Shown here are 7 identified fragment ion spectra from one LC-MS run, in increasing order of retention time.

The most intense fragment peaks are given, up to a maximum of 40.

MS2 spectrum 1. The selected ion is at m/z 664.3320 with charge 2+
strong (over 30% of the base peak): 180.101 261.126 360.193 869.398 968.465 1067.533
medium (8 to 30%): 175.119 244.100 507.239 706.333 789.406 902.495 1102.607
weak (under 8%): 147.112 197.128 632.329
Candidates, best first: {"LM(ox)VVYAQGTSDK": "confident, 99%"}
Peak assignments:
ion	m/z
y1	147.112
b2-CH4SO	197.128
b2	261.126
b3	360.193
y5	507.239
p-CH4SO^2+	632.329
y7	706.333
y8	869.398
y9	968.465
y10	1067.533

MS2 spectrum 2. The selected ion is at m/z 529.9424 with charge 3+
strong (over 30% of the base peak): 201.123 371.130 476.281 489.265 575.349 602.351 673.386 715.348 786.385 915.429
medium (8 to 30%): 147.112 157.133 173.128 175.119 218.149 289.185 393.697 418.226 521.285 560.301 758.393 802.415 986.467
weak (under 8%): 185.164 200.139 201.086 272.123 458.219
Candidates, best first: {"FERPAGGAEAIAEAAK": "confident, 99%"}
Peak assignments:
ion	m/z
y1	147.112
y2-H2O	200.139
internal-AE	201.086
y2-NH3	201.123
y2	218.149
internal-AEA	272.123
y3	289.185
b8^2+	393.697
y4	418.226
b9^2+	458.219
y5	489.265
y6	602.351
y7	673.386
b7	715.348
a8	758.393
b8	786.385
b9	915.429
b10	986.467

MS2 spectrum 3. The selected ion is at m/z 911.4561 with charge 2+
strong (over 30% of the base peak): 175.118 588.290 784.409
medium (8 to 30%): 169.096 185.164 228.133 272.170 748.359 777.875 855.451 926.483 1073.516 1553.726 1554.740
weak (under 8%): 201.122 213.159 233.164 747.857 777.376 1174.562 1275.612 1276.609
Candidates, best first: {"FLGTGATTM(ox)AAPVPGC(cam)VR": "probable, 90%"}
Peak assignments:
ion	m/z
internal-AP	169.096
y1	175.118
a2	233.164
y5	588.290
y7	784.409
y8	855.451
y9	926.483
y10	1073.516
y11	1174.562
y12	1275.612
y12 isotope	1276.609

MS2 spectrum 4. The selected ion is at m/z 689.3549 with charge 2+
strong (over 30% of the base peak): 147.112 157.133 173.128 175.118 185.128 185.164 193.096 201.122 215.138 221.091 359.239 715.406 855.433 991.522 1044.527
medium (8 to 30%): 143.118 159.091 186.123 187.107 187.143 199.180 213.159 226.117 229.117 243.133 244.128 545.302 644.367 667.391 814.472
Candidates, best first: {"GYLDDVAVADAIR": "confident, 99%"}
Peak assignments:
ion	m/z
internal-AI-CO	157.133
y1	175.118
internal-AI	185.128
a2	193.096
internal-LD-CO	201.122
b2	221.091
internal-LD	229.117
y3	359.239
y5	545.302
y6	644.367
y7	715.406
y8	814.472
y10	1044.527

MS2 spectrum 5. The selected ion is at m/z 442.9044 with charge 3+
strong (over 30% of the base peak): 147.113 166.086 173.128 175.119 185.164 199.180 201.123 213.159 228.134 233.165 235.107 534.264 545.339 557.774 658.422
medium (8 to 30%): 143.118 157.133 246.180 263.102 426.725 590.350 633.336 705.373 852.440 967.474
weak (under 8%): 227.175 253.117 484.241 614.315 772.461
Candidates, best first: {"VLFDFDKSEVK": "confident, 99%"}
Peak assignments:
ion	m/z
y1	147.113
a2	185.164
b2	213.159
y2	246.180
y7^2+	426.725
y8^2+	484.241
y9^2+	557.774
y5	590.350
y10^2+	614.315
y6	705.373
y7	852.440
y8	967.474

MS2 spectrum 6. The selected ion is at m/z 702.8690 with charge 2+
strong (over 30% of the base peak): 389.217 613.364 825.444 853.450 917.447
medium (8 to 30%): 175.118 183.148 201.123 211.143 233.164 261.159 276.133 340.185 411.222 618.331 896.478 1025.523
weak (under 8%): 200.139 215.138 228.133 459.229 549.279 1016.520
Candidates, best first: {"IFQVPVGDAVM(ox)GR": "probable, 85%"}
Peak assignments:
ion	m/z
y1	175.118
internal-QV-CO	200.139
internal-QV	228.133
a2	233.164
b2	261.159
internal-FQ	276.133
b3	389.217
y9^2+	459.229
y5	549.279
y9-CH4SO	853.450
y9	917.447
y10	1016.520

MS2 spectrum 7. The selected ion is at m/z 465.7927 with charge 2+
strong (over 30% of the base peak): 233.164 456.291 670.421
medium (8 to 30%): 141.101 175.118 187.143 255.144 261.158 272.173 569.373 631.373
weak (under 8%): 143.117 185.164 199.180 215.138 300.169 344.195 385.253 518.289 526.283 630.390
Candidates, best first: {"FITIALPR": "confident, 99%"}
Peak assignments:
ion	m/z
y1	175.118
internal-IT-CO	187.143
internal-IT	215.138
a2	233.164
y2-NH3	255.144
b2	261.158
y2	272.173
b3-H2O	344.195
y3	385.253
y4	456.291
y5	569.373
y6	670.421

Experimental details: The enzyme used for digestion was trypsin. Source instrument: Q Exactive HF.